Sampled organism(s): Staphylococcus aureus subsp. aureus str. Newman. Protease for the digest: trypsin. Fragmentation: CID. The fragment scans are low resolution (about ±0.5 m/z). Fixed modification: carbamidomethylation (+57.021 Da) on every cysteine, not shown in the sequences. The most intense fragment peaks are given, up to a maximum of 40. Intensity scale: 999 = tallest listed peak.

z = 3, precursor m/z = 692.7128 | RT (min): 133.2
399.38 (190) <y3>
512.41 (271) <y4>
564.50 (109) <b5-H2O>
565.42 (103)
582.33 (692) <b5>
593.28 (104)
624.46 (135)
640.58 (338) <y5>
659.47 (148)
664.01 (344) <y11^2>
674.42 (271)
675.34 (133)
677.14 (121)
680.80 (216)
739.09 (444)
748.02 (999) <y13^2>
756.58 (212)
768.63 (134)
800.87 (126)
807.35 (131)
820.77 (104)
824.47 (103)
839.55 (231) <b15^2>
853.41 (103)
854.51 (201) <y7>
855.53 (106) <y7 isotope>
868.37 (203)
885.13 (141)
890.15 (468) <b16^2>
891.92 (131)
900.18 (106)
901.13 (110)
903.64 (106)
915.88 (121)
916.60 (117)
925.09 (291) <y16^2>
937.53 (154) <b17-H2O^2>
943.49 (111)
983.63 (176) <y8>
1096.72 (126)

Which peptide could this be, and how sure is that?
VQLQIPADLDEDVQLTLR[Label:13C(6)15N(4)]
P(correct): 99%

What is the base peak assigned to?
m/z 748.02: y13^2, the last 13 residues (PADLDEDVQLTLR), charge 2+.

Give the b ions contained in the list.
b5, b15 and b16.

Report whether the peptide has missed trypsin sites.
No missed sites.